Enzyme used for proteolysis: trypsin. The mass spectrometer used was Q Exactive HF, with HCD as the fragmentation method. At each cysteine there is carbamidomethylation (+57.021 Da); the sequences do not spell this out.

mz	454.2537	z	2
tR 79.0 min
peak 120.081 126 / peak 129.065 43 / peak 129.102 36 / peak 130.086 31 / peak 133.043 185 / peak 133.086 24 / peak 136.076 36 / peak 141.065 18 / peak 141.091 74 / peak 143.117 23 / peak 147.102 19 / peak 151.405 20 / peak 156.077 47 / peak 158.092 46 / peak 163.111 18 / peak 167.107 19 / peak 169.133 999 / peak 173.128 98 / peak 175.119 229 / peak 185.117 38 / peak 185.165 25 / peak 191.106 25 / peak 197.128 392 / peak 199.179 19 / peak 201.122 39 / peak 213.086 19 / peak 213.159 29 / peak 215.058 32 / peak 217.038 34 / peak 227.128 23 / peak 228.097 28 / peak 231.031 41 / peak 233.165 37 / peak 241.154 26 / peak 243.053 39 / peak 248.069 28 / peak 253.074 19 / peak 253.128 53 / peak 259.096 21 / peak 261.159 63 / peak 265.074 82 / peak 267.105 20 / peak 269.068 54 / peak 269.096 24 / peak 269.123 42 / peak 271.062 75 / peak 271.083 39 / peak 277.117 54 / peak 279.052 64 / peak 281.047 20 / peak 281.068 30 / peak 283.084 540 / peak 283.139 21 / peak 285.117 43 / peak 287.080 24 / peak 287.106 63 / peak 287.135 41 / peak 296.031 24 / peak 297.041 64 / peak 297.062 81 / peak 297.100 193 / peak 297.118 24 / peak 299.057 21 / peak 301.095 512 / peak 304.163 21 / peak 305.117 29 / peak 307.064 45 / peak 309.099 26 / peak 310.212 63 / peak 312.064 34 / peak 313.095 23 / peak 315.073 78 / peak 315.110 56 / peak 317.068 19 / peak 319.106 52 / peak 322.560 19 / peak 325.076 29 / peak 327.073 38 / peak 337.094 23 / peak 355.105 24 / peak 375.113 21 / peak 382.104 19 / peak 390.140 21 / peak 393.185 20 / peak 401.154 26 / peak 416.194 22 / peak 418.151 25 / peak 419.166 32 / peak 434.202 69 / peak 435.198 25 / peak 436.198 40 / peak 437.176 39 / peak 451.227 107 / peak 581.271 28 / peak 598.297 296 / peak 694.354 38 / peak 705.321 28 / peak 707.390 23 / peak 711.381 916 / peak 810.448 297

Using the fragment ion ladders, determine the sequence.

A precursor at m/z 454.2537 with charge 2+ means a neutral mass of 906.493 Da.

y ladder, starting at 19.018 for water plus a proton, read from the C-terminus:
y1 175.119: +156.101 = R
y2 304.163: +129.044 = E
y3 451.227: +147.064 = F
y4 598.297: +147.070 = F
y5 711.381: +113.084 = L/I
y6 810.448: +99.067 = V
Delta (MH+ - last y): 97.05 = P

Take a proton (1.007) as the start and read the b series from the N-terminus:
b2 197.128: +196.121 = tentatively P + V, order unknown
b3 310.212: +113.084 = L/I

The spectrum is assigned to PVLFFER, calculated mass 906.496 Da. Caveat: nothing in these steps tells L from I.

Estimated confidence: confident
Assigned peaks: {"120.081": "F immonium", "158.092": "y1-NH3", "169.133": "a2", "175.119": "y1", "185.165": "int. VL-CO", "197.128": "b2", "213.159": "int. VL", "233.165": "int. LF-CO", "261.159": "int. LF", "277.117": "int. FE", "287.135": "y2-NH3", "304.163": "y2", "310.212": "b3", "434.202": "y3-NH3", "451.227": "y3", "581.271": "y4-NH3", "598.297": "y4", "694.354": "y5-NH3", "711.381": "y5", "810.448": "y6"}